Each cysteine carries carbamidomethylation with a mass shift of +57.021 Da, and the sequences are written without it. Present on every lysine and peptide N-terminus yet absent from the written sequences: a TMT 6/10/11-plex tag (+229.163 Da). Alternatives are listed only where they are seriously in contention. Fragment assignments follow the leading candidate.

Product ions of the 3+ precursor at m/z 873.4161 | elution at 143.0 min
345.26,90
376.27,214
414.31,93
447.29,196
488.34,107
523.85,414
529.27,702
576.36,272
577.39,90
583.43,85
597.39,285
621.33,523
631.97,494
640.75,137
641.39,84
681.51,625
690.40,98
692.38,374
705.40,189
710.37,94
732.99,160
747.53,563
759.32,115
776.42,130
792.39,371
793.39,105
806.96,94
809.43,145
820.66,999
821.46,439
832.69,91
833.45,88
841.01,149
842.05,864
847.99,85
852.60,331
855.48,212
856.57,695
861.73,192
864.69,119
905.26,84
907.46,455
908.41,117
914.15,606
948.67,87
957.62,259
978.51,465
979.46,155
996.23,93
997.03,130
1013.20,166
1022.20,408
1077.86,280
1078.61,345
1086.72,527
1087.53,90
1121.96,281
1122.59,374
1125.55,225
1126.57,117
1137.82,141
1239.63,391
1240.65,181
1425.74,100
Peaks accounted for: 345.26 (b1), 376.27 (y1), 447.29 (y2), 488.34 (b6++), 523.85 (b7++), 576.36 (y3), 577.39 (y3 13C), 597.39 (b8++), 631.97 (b9-H2O++), 640.75 (b9++), 681.51 (b10-H2O++), 690.40 (b10++), 705.40 (y4), 747.53 (b11++), 759.32 (b4), 792.39 (y5), 793.39 (y5 13C), 820.66 (b12++), 856.57 (b13++), 907.46 (y6), 908.41 (y6 13C), 914.15 (b14++), 948.67 (b15-H2O++), 957.62 (b15++), 978.51 (y7), 979.46 (y7 13C), 1022.20 (b16++), 1086.72 (b17++), 1121.96 (b18++), 1125.55 (y8), 1126.57 (y8 13C), 1137.82 (y18++), 1239.63 (y9), 1240.65 (y9 13C), 1425.74 (y11)
Potential peptides: {"N[Deamidated]NYHSEAFSVNFADSEEAK": "55%", "NN[Deamidated]YHSEAFSVNFADSEEAK": "25%", "something else": "20%"}
The doubt is over which residue is modified.

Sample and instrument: The sample material stems from Rattus norvegicus. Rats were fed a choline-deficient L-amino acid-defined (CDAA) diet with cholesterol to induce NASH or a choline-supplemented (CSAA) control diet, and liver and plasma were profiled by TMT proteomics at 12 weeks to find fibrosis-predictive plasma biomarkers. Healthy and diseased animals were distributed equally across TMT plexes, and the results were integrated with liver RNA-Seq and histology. Digest: trypsin. Fragmentation was carried out by CID, with Orbitrap Fusion Lumos as the instrument. MS2 resolution: low (0.5 m/z tolerance).